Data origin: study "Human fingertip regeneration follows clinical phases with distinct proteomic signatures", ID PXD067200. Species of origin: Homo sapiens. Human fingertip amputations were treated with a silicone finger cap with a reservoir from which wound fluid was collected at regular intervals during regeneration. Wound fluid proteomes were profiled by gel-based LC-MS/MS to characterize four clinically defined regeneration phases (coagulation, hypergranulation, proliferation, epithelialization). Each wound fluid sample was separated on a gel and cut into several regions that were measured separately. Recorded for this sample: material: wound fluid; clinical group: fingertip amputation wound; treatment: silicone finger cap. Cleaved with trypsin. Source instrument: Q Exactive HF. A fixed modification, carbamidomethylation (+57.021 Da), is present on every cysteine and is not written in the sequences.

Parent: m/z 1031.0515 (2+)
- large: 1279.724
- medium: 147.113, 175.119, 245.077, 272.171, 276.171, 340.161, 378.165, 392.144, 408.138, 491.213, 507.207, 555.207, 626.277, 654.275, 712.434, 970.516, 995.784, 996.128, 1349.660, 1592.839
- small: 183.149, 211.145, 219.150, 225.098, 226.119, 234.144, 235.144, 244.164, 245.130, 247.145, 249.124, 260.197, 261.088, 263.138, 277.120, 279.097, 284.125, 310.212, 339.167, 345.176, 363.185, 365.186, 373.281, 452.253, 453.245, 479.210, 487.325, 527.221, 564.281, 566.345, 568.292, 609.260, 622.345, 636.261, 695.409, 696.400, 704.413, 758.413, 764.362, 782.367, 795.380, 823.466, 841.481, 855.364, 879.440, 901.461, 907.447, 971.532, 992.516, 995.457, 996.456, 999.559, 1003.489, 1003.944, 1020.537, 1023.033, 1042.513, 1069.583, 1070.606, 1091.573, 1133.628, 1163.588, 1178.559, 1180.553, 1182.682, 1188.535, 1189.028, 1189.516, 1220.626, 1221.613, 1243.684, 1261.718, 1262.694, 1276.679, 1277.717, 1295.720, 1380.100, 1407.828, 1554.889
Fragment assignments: -
First choice: unknown